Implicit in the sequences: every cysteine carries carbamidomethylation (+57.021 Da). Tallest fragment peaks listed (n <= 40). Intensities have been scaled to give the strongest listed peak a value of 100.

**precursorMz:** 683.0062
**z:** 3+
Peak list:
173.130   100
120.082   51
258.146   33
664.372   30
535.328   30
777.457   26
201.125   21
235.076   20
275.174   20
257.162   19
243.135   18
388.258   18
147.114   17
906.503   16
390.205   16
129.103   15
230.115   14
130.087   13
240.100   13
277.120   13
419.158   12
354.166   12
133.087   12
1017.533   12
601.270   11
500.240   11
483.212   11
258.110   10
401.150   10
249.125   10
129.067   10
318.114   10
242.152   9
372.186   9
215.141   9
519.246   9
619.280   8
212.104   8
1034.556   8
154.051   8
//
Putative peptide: SISM[Oxidation]TTFTQQEIEFLQK
Est. probability: 99%
Runners-up: nothing close
Molecular formula: C90H143N21O31S; Cleavages seen: 9 of 16; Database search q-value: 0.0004; Protein's organism: Homo sapiens; Neutral mass: 2045.997 Da; Order not shown by the fragments: S1-I2, S3-Q9
Fragment ions: 120.08 is imm(F), 129.10 is y1-H2O, 130.09 is y1-NH3, 147.11 is y1, 173.13 is a2, 201.13 is b2, 212.10 is TQ-H2O internal, 215.14 is EI-CO internal, 230.12 is TQ internal, 235.08 is SM[Oxidation] internal, 240.10 is QE-H2O internal, 242.15 is LQ internal, 243.14 is EI internal, 249.13 is TF internal, 257.16 is y2-H2O, 258.11 is QE internal, 258.15 is y2-NH3, 275.17 is y2, 277.12 is EF internal, 388.26 is y3, 390.21 is IEF internal, 500.24 is QEIE internal, 519.25 is EIEF internal, 535.33 is y4, 619.28 is b6-H2O, 664.37 is y5, 777.46 is y6, 906.50 is y7, 1017.53 is y8-NH3, 1034.56 is y8

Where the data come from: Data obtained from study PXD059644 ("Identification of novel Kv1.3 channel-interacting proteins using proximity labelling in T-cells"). The sample material stems from Homo sapiens. Proximity-labelling proteomics to find proteins interacting with the Kv1.3 potassium channel in Jurkat T cells. TurboID was fused to the N or C terminus of Kv1.3, or to a C-terminal fusion lacking the PDZ-binding motif, and stably expressed. Biotinylated proteins (streptavidin pull-down) and whole-cell proteomes were compared with untransduced control cells (n=3 per group). Sample conditions: strain: Jurkat clone E6-1; material: cells; medium: RPMI-1640 with 10% FBS. For digestion, trypsin was used. Run on Q Exactive. Peaks come from MaxQuant's processed lists, in which most multiply charged fragments are given as 1+.